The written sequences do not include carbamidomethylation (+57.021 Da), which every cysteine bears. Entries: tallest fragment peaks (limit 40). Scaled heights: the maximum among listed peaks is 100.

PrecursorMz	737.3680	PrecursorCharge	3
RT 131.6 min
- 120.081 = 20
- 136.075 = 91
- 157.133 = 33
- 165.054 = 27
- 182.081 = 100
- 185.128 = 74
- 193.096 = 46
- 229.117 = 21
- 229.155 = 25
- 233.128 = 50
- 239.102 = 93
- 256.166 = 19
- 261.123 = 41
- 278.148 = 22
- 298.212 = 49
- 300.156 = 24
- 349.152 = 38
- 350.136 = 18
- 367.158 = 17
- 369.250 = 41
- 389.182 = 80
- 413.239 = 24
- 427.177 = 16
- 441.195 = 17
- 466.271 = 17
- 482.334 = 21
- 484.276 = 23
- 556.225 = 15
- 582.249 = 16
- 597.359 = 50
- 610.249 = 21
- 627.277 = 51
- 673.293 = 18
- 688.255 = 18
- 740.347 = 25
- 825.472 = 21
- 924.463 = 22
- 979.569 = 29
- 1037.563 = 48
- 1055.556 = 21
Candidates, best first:
1) LAIALDLDETVLDNSPYQGY [99%]
Mods: none; Calculated mass: 2209.0790 Da; Bonds covered: 11 of 19; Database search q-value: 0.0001; Cleavage: one end was not made by the enzyme
Matched peaks:
- 120.081 = 20 <unknown>
- 136.075 = 91 <immonium Y>
- 157.133 = 33 <a2>
- 165.054 = 27 <unknown>
- 182.081 = 100 <y1>
- 185.128 = 74 <b2>
- 193.096 = 46 <unknown>
- 229.117 = 21 <int(LD)>
- 229.155 = 25 <unknown>
- 233.128 = 50 <int(PY-CO)>
- 239.102 = 93 <y2>
- 256.166 = 19 <int(AIA)>
- 261.123 = 41 <int(PY)>
- 278.148 = 22 <unknown>
- 298.212 = 49 <b3>
- 300.156 = 24 <int(ALD)>
- 349.152 = 38 <y3-H2O>
- 350.136 = 18 <y3-NH3>
- 367.158 = 17 <y3>
- 369.250 = 41 <b4>
- 389.182 = 80 <int(PYQ)>
- 413.239 = 24 <int(IALD)>
- 427.177 = 16 <unknown>
- 441.195 = 17 <unknown>
- 466.271 = 17 <unknown>
- 482.334 = 21 <b5>
- 484.276 = 23 <unknown>
- 556.225 = 15 <unknown>
- 582.249 = 16 <unknown>
- 597.359 = 50 <b6>
- 610.249 = 21 <y5-NH3>
- 627.277 = 51 <y5>
- 673.293 = 18 <unknown>
- 688.255 = 18 <unknown>
- 740.347 = 25 <unknown>
- 825.472 = 21 <b8>
- 924.463 = 22 <unknown>
- 979.569 = 29 <unknown>
- 1037.563 = 48 <unknown>
- 1055.556 = 21 <b10>

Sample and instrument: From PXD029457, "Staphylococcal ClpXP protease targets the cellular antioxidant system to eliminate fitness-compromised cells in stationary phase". Organism: Staphylococcus aureus. Protease for the digest: trypsin. What were the spectra measured on? Orbitrap Fusion Lumos.